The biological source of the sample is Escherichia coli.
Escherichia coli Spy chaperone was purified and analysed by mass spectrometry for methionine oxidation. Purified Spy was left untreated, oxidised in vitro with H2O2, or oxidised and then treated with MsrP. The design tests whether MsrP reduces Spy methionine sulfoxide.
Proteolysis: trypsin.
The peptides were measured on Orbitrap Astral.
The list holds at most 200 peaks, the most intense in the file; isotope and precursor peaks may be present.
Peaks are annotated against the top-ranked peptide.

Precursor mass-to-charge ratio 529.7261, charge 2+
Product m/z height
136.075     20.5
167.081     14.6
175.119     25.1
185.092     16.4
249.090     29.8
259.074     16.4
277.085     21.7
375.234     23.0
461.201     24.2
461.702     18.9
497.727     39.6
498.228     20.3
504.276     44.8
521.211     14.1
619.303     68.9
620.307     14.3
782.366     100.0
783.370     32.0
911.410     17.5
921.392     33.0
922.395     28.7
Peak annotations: y1 +R 175.119; y3 +SL 375.234; y4 +E 504.276; y5 +D 619.303; y6 +Y 782.366; y7 +E 911.410; b2 +M(ox)E 277.085; b2-H2O 259.074; a2 249.090; parent-CH4SO^2 497.727; parent-NH3^2 521.211; immonium Y 136.075; parent-CH4SO^2 isotope 498.228; y5 isotope 620.307; y6 isotope 783.370
Peptide call: M(ox)EYDESLR (confident, 99%)
Mods: oxidation on M1
Chemical formula: C43H67N11O18S
Intensity explained: 78%
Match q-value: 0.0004
Protein: Small ribosomal subunit protein uS9 (rpsI, P0A7X5)
Location: 88-95
Order not fixed by the main ion series: S6-L7